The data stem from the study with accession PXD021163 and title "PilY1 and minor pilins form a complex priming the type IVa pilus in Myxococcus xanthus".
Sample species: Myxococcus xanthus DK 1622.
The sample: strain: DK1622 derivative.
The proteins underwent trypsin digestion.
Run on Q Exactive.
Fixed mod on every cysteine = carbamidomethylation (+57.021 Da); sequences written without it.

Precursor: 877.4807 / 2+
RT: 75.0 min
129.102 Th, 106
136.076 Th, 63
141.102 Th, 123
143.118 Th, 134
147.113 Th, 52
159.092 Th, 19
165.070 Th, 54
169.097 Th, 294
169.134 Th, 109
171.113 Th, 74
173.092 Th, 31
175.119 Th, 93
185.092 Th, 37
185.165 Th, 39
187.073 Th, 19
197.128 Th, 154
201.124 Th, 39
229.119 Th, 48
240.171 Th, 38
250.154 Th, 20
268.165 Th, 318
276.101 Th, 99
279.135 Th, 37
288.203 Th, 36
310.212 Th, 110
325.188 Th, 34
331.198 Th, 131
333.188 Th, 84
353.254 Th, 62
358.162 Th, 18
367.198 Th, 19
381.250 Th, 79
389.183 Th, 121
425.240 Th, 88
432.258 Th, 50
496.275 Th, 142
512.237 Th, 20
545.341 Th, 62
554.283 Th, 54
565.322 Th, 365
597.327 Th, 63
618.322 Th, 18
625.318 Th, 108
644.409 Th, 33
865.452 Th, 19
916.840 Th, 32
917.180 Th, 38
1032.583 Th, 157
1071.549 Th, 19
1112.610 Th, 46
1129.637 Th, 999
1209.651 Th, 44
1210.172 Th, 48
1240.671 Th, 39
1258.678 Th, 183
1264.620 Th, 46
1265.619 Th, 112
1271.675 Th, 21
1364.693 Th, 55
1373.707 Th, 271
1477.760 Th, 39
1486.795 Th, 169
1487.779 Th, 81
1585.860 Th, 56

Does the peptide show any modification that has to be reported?
No modification to report.

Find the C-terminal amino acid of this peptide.
Arginine (R).

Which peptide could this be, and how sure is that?
1. APVLDEPPYQVIVGTR | 0.99

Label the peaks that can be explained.
- imm Y, 136.076
- a2, 141.102
- b2, 169.097
- PV-CO internal, 169.134
- y1, 175.119
- PV internal, 197.128
- LD-CO internal, 201.124
- LD internal, 229.119
- a3, 240.171
- b3-H2O, 250.154
- b3, 268.165
- PVL internal, 310.212
- y3, 333.188
- a4, 353.254
- LDE internal, 358.162
- b4, 381.250
- PYQ internal, 389.183
- PVLD internal, 425.240
- y4, 432.258
- b5, 496.275
- y5, 545.341
- PVLDE internal, 554.283
- y10++, 565.322
- a6, 597.327
- b6, 625.318
- y6, 644.409
- y9, 1032.583
- y10-NH3, 1112.610
- y10, 1129.637
- y11-H2O, 1240.671
- y11, 1258.678
- y12, 1373.707
- y13, 1486.795
- y14, 1585.860

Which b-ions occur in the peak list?
b2, b3, b4, b5 and b6.

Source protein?
Lipoprotein (MXAN_2183, Q1DAB7), residues 396 to 411.

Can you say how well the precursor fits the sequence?
Compared with the calculated m/z (877.4778), the error amounts to +3.3 ppm.

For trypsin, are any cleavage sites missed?
No, none.